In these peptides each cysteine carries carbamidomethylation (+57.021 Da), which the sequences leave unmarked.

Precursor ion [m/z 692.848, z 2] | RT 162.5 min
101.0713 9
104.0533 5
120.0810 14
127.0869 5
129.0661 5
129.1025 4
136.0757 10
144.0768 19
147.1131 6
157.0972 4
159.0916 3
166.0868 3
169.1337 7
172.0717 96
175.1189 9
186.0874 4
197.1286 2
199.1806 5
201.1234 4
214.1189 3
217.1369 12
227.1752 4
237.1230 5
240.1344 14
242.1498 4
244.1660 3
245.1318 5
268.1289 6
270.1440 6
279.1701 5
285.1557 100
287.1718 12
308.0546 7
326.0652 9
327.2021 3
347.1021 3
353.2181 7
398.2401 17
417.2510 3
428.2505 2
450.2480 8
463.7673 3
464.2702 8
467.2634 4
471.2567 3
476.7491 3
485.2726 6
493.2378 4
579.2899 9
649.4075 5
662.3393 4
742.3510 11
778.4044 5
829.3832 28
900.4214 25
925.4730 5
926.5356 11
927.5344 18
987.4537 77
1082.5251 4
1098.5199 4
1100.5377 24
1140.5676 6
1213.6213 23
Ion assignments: 101.0713 = imm(Q), 120.0810 = imm(F), 136.0757 = imm(Y), 144.0768 = a1, 172.0717 = b1, 175.1189 = y1, 199.1806 = int LL-28, 201.1234 = int LS, 227.1752 = int LL, 268.1289 = b2-17, 285.1557 = b2, 398.2401 = b3, 450.2480 = y3, 467.2634 = b4-18, 485.2726 = b4, 579.2899 = y4, 742.3510 = y5, 829.3832 = y6, 900.4214 = y7, 987.4537 = y8, 1082.5251 = b9, 1100.5377 = y9, 1213.6213 = y10
Best match: (+43.01)-QLLSASYEFQR
Est. probability: 99%
Chemical formula: C61H93N17O20; Calculated mass: 1383.6783 Da; Explained intensity: 69%; Protein match: m-AAA protease-interacting protein 1, mitochondrial (MAIP1, Q8WWC4); Residues: 259-269; Organism: Homo sapiens; Precursor neutral mass: 1383.681 Da

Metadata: Organism of origin: Homo sapiens. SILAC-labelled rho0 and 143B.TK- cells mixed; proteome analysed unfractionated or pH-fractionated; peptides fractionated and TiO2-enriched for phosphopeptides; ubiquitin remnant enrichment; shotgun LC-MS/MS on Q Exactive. Protease for the digest: trypsin. Peptides were fragmented with HCD.